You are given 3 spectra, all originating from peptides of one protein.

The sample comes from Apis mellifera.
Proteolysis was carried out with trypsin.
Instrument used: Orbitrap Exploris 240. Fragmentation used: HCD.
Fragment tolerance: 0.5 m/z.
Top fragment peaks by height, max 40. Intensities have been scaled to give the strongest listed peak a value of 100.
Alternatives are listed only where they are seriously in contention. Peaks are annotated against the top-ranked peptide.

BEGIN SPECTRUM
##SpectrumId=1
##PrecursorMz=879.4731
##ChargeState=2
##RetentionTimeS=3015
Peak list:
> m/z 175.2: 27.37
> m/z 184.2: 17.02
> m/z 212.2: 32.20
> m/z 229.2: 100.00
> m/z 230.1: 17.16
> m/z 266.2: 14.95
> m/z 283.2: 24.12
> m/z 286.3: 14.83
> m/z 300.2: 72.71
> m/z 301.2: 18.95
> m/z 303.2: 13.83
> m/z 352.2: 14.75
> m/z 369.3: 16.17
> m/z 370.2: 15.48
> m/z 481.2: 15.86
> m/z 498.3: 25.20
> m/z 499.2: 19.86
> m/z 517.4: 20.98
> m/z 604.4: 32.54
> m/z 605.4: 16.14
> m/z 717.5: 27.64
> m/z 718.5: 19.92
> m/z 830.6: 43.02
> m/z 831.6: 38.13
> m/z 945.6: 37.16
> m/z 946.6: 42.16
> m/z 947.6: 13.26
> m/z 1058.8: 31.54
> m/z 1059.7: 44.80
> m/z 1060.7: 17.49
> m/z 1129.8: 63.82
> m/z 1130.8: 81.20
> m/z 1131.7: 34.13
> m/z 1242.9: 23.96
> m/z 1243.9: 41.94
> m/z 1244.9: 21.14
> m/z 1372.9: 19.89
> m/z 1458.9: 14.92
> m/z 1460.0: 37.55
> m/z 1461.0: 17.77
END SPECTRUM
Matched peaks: 175.2 = y1 +R, 303.2 = y2 +Q, 517.4 = y4 +TI, 604.4 = y5 +S, 717.5 = y6 +L, 830.6 = y7 +I, 945.6 = y8 +D, 1058.8 = y9 +L, 1129.8 = y10 +A, 1242.9 = y11 +I, 1458.9 = y13 +SE, 229.2 = b2 +NN, 300.2 = b3 +A, 286.3 = y2-NH3, 212.2 = b2-NH3, 283.2 = b3-NH3, 369.3 = b4-H2O, 498.3 = b5-H2O, 605.4 = y5 M+1
Proposed sequence: NNASEIALDILSTIQR
Confidence: 99%

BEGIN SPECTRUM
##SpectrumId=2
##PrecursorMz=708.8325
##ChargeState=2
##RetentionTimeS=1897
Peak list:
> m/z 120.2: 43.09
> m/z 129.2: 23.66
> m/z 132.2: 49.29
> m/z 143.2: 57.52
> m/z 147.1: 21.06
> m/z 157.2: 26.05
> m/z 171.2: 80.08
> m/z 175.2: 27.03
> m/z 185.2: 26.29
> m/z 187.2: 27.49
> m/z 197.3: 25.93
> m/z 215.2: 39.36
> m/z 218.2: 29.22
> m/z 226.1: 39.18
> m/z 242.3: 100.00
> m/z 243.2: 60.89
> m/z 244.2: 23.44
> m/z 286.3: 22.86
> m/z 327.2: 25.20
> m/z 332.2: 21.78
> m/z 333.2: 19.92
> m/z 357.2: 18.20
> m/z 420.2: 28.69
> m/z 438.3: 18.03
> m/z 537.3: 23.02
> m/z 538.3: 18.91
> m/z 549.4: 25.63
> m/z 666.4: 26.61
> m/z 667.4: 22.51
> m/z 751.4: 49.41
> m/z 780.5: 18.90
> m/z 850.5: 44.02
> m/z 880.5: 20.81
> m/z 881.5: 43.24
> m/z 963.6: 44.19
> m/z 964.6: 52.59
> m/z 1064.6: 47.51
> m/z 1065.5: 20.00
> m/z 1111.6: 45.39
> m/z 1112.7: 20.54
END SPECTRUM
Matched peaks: 175.2 = y1 +R, 666.4 = y5, 751.4 = b6, 157.2 = y1-H2O, 226.1 = b2-NH3, 215.2 = a2, 537.3 = y4 or b4, 880.5 = y7 or b7, 120.2 = imm. F
Proposed sequence: NQFM(ox)TIENTFR
Confidence: 99%

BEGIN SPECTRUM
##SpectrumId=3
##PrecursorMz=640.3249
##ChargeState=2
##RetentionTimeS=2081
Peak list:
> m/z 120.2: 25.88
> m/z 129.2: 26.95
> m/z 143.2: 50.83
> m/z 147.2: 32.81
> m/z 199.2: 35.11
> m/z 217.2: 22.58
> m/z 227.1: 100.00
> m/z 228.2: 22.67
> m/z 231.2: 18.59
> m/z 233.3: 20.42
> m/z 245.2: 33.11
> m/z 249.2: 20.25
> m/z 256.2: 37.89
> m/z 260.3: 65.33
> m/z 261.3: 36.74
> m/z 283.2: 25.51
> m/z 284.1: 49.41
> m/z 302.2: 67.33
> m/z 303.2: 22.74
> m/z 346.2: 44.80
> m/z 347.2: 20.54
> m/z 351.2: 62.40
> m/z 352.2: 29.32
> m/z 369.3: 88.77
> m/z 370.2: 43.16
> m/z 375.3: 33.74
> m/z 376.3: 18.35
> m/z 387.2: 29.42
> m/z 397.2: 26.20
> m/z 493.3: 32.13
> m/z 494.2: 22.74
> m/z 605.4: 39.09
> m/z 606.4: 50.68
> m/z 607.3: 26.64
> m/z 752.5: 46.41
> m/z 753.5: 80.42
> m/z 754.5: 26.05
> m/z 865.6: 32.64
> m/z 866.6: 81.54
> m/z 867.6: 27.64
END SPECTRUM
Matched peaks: 147.2 = y1 +K, 260.3 = y2 +L, 375.3 = y3 +D, 605.4 = y5 +TE, 752.5 = y6 +F, 865.6 = y7 +I, 245.2 = b2 +ED, 302.2 = b3 +G, 129.2 = y1-H2O, 227.1 = b2-H2O, 284.1 = b3-H2O, 397.2 = b4-H2O, 217.2 = a2, 387.2 = a4, 120.2 = imm. F
Proposed sequence: EDGIIFTEDLK
Confidence: 99%

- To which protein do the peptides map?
  Pentatricopeptide repeat-containing protein 2, mitochondrial (LOC552071, A0A7M7GLW3).

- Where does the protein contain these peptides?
  NQFMTIENTFR (53-63), EDGIIFTEDLK (73-83), NNASEIALDILSTIQR (239-254).

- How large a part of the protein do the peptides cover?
  Coverage = 38/376 residues = 10%.